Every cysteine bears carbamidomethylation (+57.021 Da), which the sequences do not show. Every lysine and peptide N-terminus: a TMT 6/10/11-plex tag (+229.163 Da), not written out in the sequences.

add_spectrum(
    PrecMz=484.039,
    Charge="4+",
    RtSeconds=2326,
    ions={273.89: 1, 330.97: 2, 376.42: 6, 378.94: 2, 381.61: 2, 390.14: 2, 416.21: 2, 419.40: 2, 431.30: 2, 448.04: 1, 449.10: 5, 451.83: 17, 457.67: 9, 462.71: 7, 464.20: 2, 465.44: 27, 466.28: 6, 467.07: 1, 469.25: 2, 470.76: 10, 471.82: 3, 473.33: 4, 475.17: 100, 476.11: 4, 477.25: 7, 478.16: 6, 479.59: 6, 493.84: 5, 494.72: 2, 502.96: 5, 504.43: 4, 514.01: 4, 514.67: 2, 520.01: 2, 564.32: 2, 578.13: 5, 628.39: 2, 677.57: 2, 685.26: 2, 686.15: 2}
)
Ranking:
#1 ADGVKPQTNSTK | 99%
Formula: C75[13C]12H148N19[15N]3O26
Cleavages seen: 7 of 11
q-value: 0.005
Protein match: Calcium/calmodulin-dependent protein kinase type II subunit beta (Camk2b, P28652)
Neutral mass: 1932.127 Da
Fragment assignments: {"376.42": "y1", "465.44": "b5++", "473.33": "b3", "477.25": "y2", "502.96": "y7++", "514.01": "b6++", "564.32": "y3", "628.39": "b8++"}

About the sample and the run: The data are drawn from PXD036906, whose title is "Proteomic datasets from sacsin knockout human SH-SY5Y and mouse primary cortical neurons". Taxon: Mus musculus. Digestion protease: trypsin. Fragmentation: CID. The fragment scans are low resolution (about ±0.5 m/z).